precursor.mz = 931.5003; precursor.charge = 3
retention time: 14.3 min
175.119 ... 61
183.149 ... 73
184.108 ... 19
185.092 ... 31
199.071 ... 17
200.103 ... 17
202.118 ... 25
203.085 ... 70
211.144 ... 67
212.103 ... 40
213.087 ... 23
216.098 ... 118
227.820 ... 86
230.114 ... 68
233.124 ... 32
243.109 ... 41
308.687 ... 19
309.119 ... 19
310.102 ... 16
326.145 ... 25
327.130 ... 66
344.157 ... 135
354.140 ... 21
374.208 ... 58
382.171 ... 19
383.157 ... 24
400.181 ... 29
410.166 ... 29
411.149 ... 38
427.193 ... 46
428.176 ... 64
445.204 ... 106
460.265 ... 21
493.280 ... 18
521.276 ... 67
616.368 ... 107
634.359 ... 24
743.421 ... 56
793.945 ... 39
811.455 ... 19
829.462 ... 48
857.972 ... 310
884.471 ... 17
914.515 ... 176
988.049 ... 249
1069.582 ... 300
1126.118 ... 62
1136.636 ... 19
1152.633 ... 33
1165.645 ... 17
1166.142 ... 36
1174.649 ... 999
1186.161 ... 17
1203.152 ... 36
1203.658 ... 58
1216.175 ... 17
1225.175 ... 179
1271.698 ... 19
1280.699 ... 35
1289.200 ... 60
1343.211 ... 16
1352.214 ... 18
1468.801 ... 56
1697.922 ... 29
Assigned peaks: y1 +R 175.119, y3 +WV 460.265, y4 +R 616.368, y4++ 308.687, y12++ 743.421, y13++ +T 793.945, y14++ +A 829.462, y15++ +G 857.972, y16++ +I 914.515, y17++ +F 988.049, y18++ +Y 1069.582, y19++ +I 1126.118, y20++ +P 1174.649, y21++ +T 1225.175, y22++ +Q 1289.200, b2 +TN 216.098, b3 +Q 344.157, b4 +T 445.204, y7-NH3 884.471, y12-NH3 1468.801, y15-NH3 1697.922, y20-H2O++ 1165.645, y20-NH3++ 1166.142, y21-H2O++ 1216.175, y22-NH3++ 1280.699, b2-NH3 199.071, b3-H2O 326.145, b3-NH3 327.130, b4-H2O 427.193, b4-NH3 428.176, internal PI-CO 183.149, internal QT-CO 202.118, internal PI 211.144, internal QT-H2O 212.103, internal QT 230.114, internal NQ 243.109, internal PIY 374.208, internal PIYF 521.276, internal PIYFI 634.359
Match: TNQTPIYFIGATPFNLLGLDRWVR [very strong, 99%]
Chemical formula: C131H198N34O34; Theoretical neutral mass: 2791.4810 Da; Error: -0.7 ppm; Explained intensity: 84%; Backbone bonds with an ion: 14 of 23; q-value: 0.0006; Residues whose order the peaks leave open: T1-N2, P13-D20, W22-V23

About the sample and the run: Recorded for this sample: material: bacterial colonies isolated from retail chicken meat; medium: selective agar, microaerobic, 37 °C; extract: whole-cell lysate, in-gel trypsin digest. The peptides come from proteins digested with trypsin. What were the spectra measured on? Orbitrap Exploris 240.